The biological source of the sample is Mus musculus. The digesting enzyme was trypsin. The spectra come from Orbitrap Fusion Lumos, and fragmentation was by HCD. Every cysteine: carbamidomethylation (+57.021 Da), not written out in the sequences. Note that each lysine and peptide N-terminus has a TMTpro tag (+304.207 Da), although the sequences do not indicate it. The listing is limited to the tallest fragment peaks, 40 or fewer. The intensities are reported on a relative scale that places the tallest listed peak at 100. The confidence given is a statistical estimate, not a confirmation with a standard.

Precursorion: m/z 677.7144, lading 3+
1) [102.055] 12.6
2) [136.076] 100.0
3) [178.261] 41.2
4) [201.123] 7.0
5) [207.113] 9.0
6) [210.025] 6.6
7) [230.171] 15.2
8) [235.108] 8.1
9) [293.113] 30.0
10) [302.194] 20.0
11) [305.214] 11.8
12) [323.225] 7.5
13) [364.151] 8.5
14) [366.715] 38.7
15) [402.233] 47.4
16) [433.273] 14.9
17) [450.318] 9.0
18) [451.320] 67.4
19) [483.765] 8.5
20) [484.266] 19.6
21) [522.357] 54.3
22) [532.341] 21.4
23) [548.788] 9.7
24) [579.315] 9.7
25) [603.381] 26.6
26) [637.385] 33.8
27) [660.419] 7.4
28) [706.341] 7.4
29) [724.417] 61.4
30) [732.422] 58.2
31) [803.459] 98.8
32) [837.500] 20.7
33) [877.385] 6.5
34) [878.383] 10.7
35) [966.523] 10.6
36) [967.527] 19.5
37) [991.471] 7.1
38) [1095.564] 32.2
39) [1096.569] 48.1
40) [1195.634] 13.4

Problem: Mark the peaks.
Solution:
- 102.055: immonium E
- 136.076: immonium Y
- 201.123: LS internal
- 207.113: AY-CO internal
- 235.108: AY internal
- 293.113: YE internal
- 305.214: cleaved tag
- 364.151: EAY internal
- 433.273: b1
- 451.320: y1
- 522.357: y2
- 532.341: b2
- 603.381: b3
- 637.385: y3
- 724.417: y4
- 732.422: b4
- 803.459: b5
- 837.500: y5
- 966.523: b6
- 1095.564: b7

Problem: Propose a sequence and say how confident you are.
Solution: QVAEAYEVLSDAK, confident

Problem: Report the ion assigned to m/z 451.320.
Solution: Ion: y1. m/z: 451.320. Corresponds to the last residue (K), charge 1+.

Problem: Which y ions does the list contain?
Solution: y1, y2, y3, y4 and y5.

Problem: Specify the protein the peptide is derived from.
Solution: DnaJ homolog subfamily B member 6 (Dnajb6, O54946), residues 48 to 60.

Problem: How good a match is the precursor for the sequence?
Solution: Theoretical m/z 677.7133; mass error +1.6 ppm.